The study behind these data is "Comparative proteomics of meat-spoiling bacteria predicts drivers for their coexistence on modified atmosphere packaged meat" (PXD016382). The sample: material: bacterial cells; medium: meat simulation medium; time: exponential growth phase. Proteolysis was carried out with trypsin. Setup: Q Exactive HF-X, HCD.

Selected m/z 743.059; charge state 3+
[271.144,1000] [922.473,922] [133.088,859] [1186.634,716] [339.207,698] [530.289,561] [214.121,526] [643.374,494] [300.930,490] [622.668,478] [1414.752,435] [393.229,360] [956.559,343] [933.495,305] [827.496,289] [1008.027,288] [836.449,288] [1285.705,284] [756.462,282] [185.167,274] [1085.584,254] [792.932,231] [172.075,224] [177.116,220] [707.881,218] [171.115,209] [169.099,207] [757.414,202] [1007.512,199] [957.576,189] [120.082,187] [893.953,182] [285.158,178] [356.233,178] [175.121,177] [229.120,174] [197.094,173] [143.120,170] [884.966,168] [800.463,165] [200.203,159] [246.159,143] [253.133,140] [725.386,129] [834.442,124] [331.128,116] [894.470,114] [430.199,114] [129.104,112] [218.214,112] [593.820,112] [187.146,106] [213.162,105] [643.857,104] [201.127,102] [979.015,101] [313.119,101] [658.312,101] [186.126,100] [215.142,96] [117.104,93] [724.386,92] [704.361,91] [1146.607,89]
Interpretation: VNGLGDSAVEVTEEALLHFAR
Conf.: near certain
Other candidates: none found
Calculated monoisotopic mass: 2226.1281 Da | Matched intensity: 59% | From protein: Replication-associated recombination protein A (RAK27_16415, A0AAW9JXB9) | Taxon: Carnobacterium maltaromaticum | Observed mass: 2226.155 Da
Matched peaks:
175.121 → y1
246.159 → y2
393.229 → y3
530.289 → y4
643.374 → y5
756.462 → y6
827.496 → y7
1085.584 → y9
1186.634 → y10
593.820 → y10++
1285.705 → y11
1414.752 → y12
707.881 → y12++
757.414 → y13++
792.932 → y14++
836.449 → y15++
893.953 → y16++
922.473 → y17++
979.015 → y18++
214.121 → b2
271.144 → b3
884.966 → y16-H2O++
197.094 → b2-NH3
253.133 → b3-H2O
186.126 → a2
143.120 → int GL-CO
171.115 → int GL
172.075 → int NG
201.127 → int VT
229.120 → int VE
285.158 → int NGL
331.128 → int GDSA
120.082 → imm F